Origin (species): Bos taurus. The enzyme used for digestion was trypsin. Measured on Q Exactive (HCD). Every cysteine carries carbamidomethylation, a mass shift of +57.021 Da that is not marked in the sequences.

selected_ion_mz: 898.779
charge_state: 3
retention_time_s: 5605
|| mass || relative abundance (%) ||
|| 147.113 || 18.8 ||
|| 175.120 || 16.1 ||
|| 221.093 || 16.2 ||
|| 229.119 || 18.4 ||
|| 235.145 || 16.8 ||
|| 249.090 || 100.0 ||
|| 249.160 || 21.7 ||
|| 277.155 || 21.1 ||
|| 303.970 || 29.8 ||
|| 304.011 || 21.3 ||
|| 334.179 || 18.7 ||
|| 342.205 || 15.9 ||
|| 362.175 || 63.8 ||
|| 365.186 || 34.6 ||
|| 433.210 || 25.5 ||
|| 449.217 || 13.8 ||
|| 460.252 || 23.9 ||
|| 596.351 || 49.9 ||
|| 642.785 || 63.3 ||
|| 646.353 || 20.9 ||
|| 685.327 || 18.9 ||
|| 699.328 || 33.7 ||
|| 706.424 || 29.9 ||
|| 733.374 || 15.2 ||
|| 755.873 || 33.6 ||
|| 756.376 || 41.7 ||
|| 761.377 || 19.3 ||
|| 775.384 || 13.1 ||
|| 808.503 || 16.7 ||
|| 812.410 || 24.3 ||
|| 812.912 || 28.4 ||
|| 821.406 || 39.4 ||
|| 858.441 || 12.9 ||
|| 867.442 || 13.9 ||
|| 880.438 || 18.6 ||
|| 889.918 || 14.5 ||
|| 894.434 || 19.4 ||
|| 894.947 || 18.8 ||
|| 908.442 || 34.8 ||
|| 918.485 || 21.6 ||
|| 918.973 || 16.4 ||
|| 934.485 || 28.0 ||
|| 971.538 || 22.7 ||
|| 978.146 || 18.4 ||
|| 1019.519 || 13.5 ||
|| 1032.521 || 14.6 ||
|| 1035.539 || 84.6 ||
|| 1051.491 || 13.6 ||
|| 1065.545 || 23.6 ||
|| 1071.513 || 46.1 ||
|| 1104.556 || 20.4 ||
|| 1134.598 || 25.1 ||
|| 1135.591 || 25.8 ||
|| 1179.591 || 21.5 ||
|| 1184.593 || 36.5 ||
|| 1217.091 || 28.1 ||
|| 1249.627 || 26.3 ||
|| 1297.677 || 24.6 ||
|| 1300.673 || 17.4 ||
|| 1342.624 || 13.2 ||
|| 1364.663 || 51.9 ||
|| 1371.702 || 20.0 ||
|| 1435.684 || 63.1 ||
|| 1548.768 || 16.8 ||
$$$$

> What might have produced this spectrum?
YVSHFETEGPHILLYFDSVPTSR
How sure: 99%

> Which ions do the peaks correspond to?
y1 175.120; a2 235.145; y4 460.252; b11(2+) 642.785; y6 646.353; b12(2+) 699.328; b13(2+) 755.873; b13(2+) M+1 756.376; y7 761.377; b14(2+) 812.410; b14(2+) M+1 812.912; y8 908.442; y9 1071.513; y19(2+) 1104.556; y10 1184.593; b21(2+) 1217.091; y11 1297.677
Probably mixed in: M(ox)TLADDVTLDDLIM(ox)AK/2 at m/z 898.94, with y1 147.113; b2 249.090; b3 362.175; y3 365.186; b4 433.210; y7 821.406; y8 934.485; y9 1035.539; y11 1249.627; y12 1364.663